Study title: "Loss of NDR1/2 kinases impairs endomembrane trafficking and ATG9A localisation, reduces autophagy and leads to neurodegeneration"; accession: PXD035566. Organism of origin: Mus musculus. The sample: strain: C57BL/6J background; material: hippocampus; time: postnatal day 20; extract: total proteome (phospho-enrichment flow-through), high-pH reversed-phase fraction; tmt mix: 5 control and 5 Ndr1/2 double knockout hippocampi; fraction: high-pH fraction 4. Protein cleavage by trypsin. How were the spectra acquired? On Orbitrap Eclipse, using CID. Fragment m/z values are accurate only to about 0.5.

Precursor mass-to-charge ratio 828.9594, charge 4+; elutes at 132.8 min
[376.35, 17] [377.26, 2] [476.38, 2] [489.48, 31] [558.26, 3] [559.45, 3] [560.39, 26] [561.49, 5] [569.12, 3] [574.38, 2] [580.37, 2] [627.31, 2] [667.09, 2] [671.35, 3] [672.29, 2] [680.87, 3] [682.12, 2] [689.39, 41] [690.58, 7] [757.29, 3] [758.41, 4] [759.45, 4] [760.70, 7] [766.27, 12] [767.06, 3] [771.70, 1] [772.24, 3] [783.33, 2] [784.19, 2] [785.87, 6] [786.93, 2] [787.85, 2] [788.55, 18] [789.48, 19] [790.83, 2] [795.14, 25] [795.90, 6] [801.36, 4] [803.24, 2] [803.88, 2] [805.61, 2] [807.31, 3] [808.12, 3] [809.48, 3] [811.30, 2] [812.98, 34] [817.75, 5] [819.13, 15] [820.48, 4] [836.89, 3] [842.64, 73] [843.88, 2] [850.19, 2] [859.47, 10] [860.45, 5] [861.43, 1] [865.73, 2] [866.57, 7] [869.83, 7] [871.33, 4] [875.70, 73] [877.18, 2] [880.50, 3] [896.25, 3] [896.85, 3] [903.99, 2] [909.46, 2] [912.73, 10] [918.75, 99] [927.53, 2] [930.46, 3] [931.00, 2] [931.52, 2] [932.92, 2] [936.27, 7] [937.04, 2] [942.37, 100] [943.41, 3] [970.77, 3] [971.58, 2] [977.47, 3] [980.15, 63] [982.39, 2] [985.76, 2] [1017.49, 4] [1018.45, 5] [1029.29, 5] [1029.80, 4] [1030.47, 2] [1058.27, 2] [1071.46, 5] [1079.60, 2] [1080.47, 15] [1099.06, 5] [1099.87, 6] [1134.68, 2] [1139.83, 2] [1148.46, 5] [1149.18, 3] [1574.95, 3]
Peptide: [TMT6plex]-VNDSILFVNEVDVREVTHSAAVEALK[TMT6plex] (secure)
Modified residues: a TMT 6/10/11-plex tag on the N-terminus and a TMT 6/10/11-plex tag on K26
Formula: C141[13C]8H244N36[15N]2O46
Calculated monoisotopic mass: 3311.8131 Da
Precursor mass error: -1.4 ppm
Bonds covered: 16 of 25
Neutral mass: 3311.808 Da
Order not fixed by the main ion series: V1-D3, S4-I5, L6-F7, V8-V11, R14-V16
Marked peaks: 376.35 (y1) | 489.48 (y2) | 560.39 (y3) | 689.39 (y4) | 788.55 (y5) | 859.47 (y6) | 930.46 (y7) | 1017.49 (y8) | 820.48 (y13 2+) | 927.53 (y15 2+) | 558.26 (b3) | 758.41 (b5) | 1018.45 (b7) | 1574.95 (b12) | 1029.80 (b16 2+) | 1080.47 (b17 2+) | 795.14 (b19 3+) | 819.13 (b20 3+) | 842.64 (b21 3+) | 875.70 (b22 3+) | 942.37 (b24 3+) | 671.35 (y4-H2O) | 789.48 (b19-H2O 3+ or b19-NH3 3+) | 912.73 (y7-H2O or b23-H2O 3+) | 918.75 (b23 3+ or y15-H2O 2+) | 980.15 (b15 2+ or b25 3+) | 377.26 (y1 M+1) | 561.49 (y3 M+1) | 690.58 (y4 M+1) | 860.45 (y6 M+1)